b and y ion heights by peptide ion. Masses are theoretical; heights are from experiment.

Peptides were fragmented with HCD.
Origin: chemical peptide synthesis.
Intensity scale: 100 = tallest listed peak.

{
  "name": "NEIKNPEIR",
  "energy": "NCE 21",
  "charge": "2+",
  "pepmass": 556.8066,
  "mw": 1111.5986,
  "peaks": [[938.494, 5, "b8"], [869.520, 39, "y7"], [825.410, 69, "b7"], [756.436, 79, "y6"], [628.341, 83, "y5"], [599.315, 25, "b5"], [514.298, 46, "y4"], [499.785, 8, "y8(2+)"], [485.272, 4, "b4"], [435.264, 100, "y7(2+)"], [357.177, 68, "b3"], [288.203, 79, "y2"], [244.093, 70, "b2"], [175.119, 14, "y1"]]
}

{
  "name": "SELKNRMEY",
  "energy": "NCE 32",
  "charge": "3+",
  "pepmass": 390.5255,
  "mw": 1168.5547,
  "peaks": [[840.403, 41, "y6"], [712.308, 95, "y5"], [598.265, 12, "y4"], [477.247, 15, "y7(2+)"], [430.226, 7, "b7(2+)"], [420.705, 30, "y6(2+)"], [364.706, 31, "b6(2+)"], [330.166, 12, "b3"], [217.082, 64, "b2"], [182.081, 100, "y1"]]
}

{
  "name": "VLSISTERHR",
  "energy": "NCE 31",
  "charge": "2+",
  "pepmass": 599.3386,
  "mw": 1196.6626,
  "peaks": [[1023.558, 49, "b9"], [985.517, 22, "y8"], [886.499, 32, "b8"], [785.401, 7, "y6"], [549.804, 13, "y9(2+)"], [493.262, 30, "y8(2+)"], [468.279, 23, "y3"], [449.746, 6, "y7(2+)"], [312.178, 29, "y2"], [300.192, 23, "b3"], [213.160, 31, "b2"], [175.119, 100, "y1"]]
}

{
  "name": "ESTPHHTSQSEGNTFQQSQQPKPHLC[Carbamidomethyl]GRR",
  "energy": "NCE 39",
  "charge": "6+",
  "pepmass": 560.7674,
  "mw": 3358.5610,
  "peaks": [[1056.454, 2, "b19(2+)"], [1005.438, 2, "b9"], [895.468, 7, "y7"], [796.415, 11, "y13(2+)"], [790.348, 3, "b7"], [747.325, 3, "b20(3+)"], [747.316, 3, "b14(2+)"], [732.386, 38, "y12(2+)"], [696.792, 5, "b13(2+)"], [688.870, 8, "y11(2+)"], [661.356, 4, "y5"], [639.771, 5, "b12(2+)"], [624.841, 12, "y10(2+)"], [611.260, 2, "b11(2+)"], [560.811, 100, "y9(2+)"], [548.272, 6, "y4"], [546.739, 3, "b10(2+)"], [512.285, 9, "y8(2+)"], [503.223, 3, "b9(2+)"], [488.593, 8, "y12(3+)"], [448.238, 71, "y7(2+)"], [399.711, 6, "y6(2+)"], [388.242, 2, "y3"], [374.210, 2, "y9(3+)"], [345.154, 2, "b6(2+)"], [331.182, 5, "y5(2+)"], [274.640, 2, "y4(2+)"], [217.082, 10, "b2"], [175.119, 29, "y1"], [130.085, 2, "y3(3+)"]]
}

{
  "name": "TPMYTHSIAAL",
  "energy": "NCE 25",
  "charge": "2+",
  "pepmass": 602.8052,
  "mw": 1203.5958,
  "peaks": [[1073.508, 23, "b10"], [1006.503, 12, "y9"], [1002.471, 40, "b9"], [931.434, 17, "b8"], [875.462, 15, "y8"], [818.350, 11, "b7"], [712.399, 7, "y7"], [552.281, 36, "y10(2+)"], [537.258, 67, "b10(2+)"], [501.739, 100, "b9(2+)"], [466.221, 28, "b8(2+)"], [409.679, 27, "b7(2+)"], [274.176, 10, "y3"], [203.139, 32, "y2"], [199.108, 12, "b2"], [132.102, 28, "y1"]]
}

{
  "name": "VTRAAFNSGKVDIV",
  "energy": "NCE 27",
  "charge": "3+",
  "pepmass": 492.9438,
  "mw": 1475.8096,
  "peaks": [[1032.558, 2, "b10"], [904.464, 9, "b9"], [847.442, 5, "b8"], [831.457, 5, "y8"], [760.410, 15, "b7"], [717.414, 14, "y7"], [689.378, 7, "y13(2+)"], [680.373, 41, "b13(2+)"], [646.367, 28, "b6"], [638.854, 3, "y12(2+)"], [630.382, 12, "y6"], [623.831, 100, "b12(2+)"], [566.317, 9, "b11(2+)"], [516.783, 5, "b10(2+)"], [499.299, 22, "b5"], [452.735, 1, "b9(2+)"], [445.266, 1, "y4"], [428.262, 3, "b4"], [424.225, 3, "b8(2+)"], [380.709, 4, "b7(2+)"], [359.211, 1, "y7(2+)"], [357.224, 3, "b3"], [323.687, 2, "b6(2+)"], [250.153, 2, "b5(2+)"], [231.170, 4, "y2"], [201.123, 10, "b2"], [118.086, 57, "y1"]]
}

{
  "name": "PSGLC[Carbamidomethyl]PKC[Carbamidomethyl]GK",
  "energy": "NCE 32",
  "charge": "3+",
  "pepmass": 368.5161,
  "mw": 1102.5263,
  "peaks": [[749.343, 33, "y6"], [589.313, 100, "y5"], [515.228, 7, "b5"], [503.744, 19, "y9(2+)"], [492.260, 19, "y4"], [460.228, 15, "y8(2+)"], [431.717, 7, "y7(2+)"], [375.175, 24, "y6(2+)"], [364.165, 56, "y3"], [355.198, 12, "b4"], [242.114, 9, "b3"], [204.134, 12, "y2"], [185.092, 7, "b2"], [147.113, 17, "y1"]]
}

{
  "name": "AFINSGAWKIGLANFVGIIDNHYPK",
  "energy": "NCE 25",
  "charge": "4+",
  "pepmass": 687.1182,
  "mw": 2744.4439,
  "peaks": [[1155.616, 3, "y10"], [1150.613, 2, "y21(2+)"], [1056.547, 13, "y9"], [1043.068, 1, "y18(2+)"], [999.526, 3, "y8"], [975.505, 2, "b9"], [950.028, 1, "y17(2+)"], [892.143, 4, "y24(3+)"], [885.981, 5, "y16(2+)"], [845.459, 1, "b16(2+)"], [843.120, 100, "y23(3+)"], [829.438, 15, "y15(2+)"], [805.425, 77, "y22(3+)"], [800.928, 3, "y14(2+)"], [795.925, 2, "b15(2+)"], [773.358, 5, "y6"], [767.411, 26, "y21(3+)"], [744.386, 7, "y13(2+)"], [738.400, 16, "y20(3+)"], [722.391, 3, "b14(2+)"], [719.393, 3, "y19(3+)"], [708.867, 7, "y12(2+)"], [695.714, 5, "y18(3+)"], [665.369, 4, "b13(2+)"], [661.330, 2, "b7"], [658.331, 2, "y5"], [651.846, 3, "y11(2+)"], [633.688, 2, "y17(3+)"], [629.851, 1, "b12(2+)"], [590.989, 1, "y16(3+)"], [578.311, 6, "y10(2+)"], [573.309, 2, "b11(2+)"], [544.288, 1, "y4"], [534.288, 1, "y14(3+)"], [533.272, 3, "b5"], [528.777, 5, "y9(2+)"], [500.267, 3, "y8(2+)"], [488.256, 2, "b9(2+)"], [446.240, 2, "b4"], [443.725, 2, "y7(2+)"], [407.229, 3, "y3"], [332.197, 11, "b3"], [329.669, 1, "y5(2+)"], [244.166, 7, "y2"], [220.115, 7, "y5(3+)"], [219.113, 57, "b2"], [147.113, 1, "y1"]]
}

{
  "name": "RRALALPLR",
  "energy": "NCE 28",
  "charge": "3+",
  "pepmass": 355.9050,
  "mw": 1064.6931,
  "peaks": [[753.498, 7, "y7"], [682.461, 9, "y6"], [681.452, 6, "b6"], [569.377, 17, "y5"], [568.368, 2, "b5"], [498.340, 17, "y4"], [455.303, 17, "y8(2+)"], [446.298, 47, "b8(2+)"], [389.756, 44, "b7(2+)"], [385.256, 100, "y3"], [341.734, 27, "y6(2+)"], [341.230, 78, "b6(2+)"], [288.203, 6, "y2"], [285.192, 5, "y5(2+)"], [284.688, 15, "b5(2+)"], [249.674, 4, "y4(2+)"], [249.169, 3, "b4(2+)"], [193.132, 19, "y3(2+)"], [192.627, 5, "b3(2+)"], [175.119, 57, "y1"], [157.108, 11, "b2(2+)"]]
}

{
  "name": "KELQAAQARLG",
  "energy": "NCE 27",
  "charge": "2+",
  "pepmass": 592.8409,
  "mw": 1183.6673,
  "peaks": [[1056.580, 68, "y10"], [927.537, 100, "y9"], [840.457, 4, "b8"], [814.453, 64, "y8"], [769.420, 6, "b7"], [686.394, 94, "y7"], [641.362, 10, "b6"], [615.357, 70, "y6"], [570.325, 18, "b5"], [555.325, 23, "b10(2+)"], [544.320, 31, "y5"], [528.793, 2, "y10(2+)"], [499.287, 23, "b4"], [498.783, 32, "b9(2+)"], [464.272, 11, "y9(2+)"], [416.262, 20, "y4"], [407.730, 3, "y8(2+)"], [371.229, 29, "b3"], [345.224, 10, "y3"], [258.145, 20, "b2"], [189.123, 4, "y2"]]
}

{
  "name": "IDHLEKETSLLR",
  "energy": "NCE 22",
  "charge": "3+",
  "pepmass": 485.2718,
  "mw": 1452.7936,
  "peaks": [[736.399, 4, "b6"], [718.409, 5, "y6"], [670.862, 23, "y11(2+)"], [613.349, 21, "y10(2+)"], [608.304, 7, "b5"], [589.367, 17, "y5"], [583.806, 1, "b10(2+)"], [544.819, 15, "y9(2+)"], [527.264, 2, "b9(2+)"], [488.319, 14, "y4"], [483.748, 13, "b8(2+)"], [479.261, 100, "b4"], [433.224, 17, "b7(2+)"], [423.756, 4, "y7(2+)"], [401.287, 6, "y3"], [368.703, 4, "b6(2+)"], [366.177, 7, "b3"], [359.708, 2, "y6(2+)"], [295.187, 4, "y5(2+)"], [288.203, 7, "y2"], [229.118, 7, "b2"], [175.119, 4, "y1"]]
}

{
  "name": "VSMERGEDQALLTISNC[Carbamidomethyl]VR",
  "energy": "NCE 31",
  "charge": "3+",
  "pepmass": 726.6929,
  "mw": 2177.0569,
  "peaks": [[1329.647, 8, "b12"], [1216.563, 30, "b11"], [1146.630, 5, "y10"], [1103.479, 56, "b10"], [1040.001, 3, "y18(2+)"], [1032.442, 12, "b9"], [962.509, 56, "y8"], [904.383, 16, "b8"], [866.444, 3, "y15(2+)"], [849.425, 100, "y7"], [789.356, 5, "b7"], [748.377, 51, "y6"], [715.851, 7, "b13(2+)"], [635.293, 86, "y5"], [608.785, 11, "b11(2+)"], [603.292, 4, "b5"], [552.243, 35, "b10(2+)"], [548.261, 25, "y4"], [516.724, 21, "b9(2+)"], [434.218, 7, "y3"], [274.187, 4, "y2"], [187.108, 7, "b2"], [175.119, 14, "y1"]]
}

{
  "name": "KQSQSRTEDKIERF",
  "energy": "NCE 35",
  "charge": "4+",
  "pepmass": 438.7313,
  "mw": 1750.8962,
  "peaks": [[1060.502, 5, "b9"], [807.436, 4, "y6"], [748.379, 16, "y12(2+)"], [704.863, 11, "y11(2+)"], [692.409, 8, "y5"], [640.833, 19, "y10(2+)"], [597.317, 2, "y9(2+)"], [594.802, 17, "b10(2+)"], [564.314, 79, "y4"], [559.283, 1, "b5"], [541.941, 10, "y13(3+)"], [530.755, 27, "b9(2+)"], [519.267, 4, "y8(2+)"], [499.255, 28, "y12(3+)"], [473.241, 10, "b8(2+)"], [470.244, 1, "y11(3+)"], [468.743, 1, "y7(2+)"], [451.230, 100, "y3"], [408.720, 1, "b7(2+)"], [404.222, 17, "y6(2+)"], [358.196, 1, "b6(2+)"], [346.708, 15, "y5(2+)"], [344.193, 2, "b3"], [322.187, 17, "y2"], [282.661, 10, "y4(2+)"], [257.161, 3, "b2"], [226.119, 12, "y3(2+)"], [166.086, 3, "y1"]]
}